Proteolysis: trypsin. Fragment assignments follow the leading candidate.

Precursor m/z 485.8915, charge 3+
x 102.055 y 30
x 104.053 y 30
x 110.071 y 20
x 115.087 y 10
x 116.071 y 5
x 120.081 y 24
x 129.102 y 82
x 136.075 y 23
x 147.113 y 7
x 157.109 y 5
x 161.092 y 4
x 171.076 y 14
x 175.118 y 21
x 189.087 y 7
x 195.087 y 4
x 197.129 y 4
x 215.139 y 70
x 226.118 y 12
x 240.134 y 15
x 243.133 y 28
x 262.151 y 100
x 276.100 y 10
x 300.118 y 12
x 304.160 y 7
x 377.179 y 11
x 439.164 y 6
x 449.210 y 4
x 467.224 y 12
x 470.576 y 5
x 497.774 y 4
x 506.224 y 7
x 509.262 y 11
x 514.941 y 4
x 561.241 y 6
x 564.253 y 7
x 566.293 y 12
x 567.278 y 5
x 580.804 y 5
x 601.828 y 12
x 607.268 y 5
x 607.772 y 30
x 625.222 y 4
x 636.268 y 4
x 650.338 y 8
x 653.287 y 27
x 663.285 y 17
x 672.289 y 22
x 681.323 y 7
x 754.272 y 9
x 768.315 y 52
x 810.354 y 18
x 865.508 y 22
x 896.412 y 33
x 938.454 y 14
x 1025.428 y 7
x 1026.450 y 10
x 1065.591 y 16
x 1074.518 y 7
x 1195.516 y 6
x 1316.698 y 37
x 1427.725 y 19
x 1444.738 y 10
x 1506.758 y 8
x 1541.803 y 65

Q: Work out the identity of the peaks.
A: y2 (262.151) | a2 (215.139) | y6 (768.315) | y7 (896.412) | immonium E (102.055) | b2 (243.133) | y5 (653.287) | immonium F (120.081) | y1 (175.118) | y11-17^2 (663.285) | y3 (377.179) | y4 (506.224) | y10-18 (1195.516) | y10^2 (607.268) | y1-18 (157.109) | y5-17 (636.268)

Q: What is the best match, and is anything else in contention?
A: LESTEKDFEDSR (high, 99%)

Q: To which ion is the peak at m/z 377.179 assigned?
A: m/z 377.179 is y3: the last 3 residues (DSR), charge 1+.

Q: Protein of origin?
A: Structural maintenance of chromosomes protein (SMACR_04013, A0A8S8ZMK8), residues 1073 to 1084.

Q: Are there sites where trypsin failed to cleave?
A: Count: 1. Location: after K6.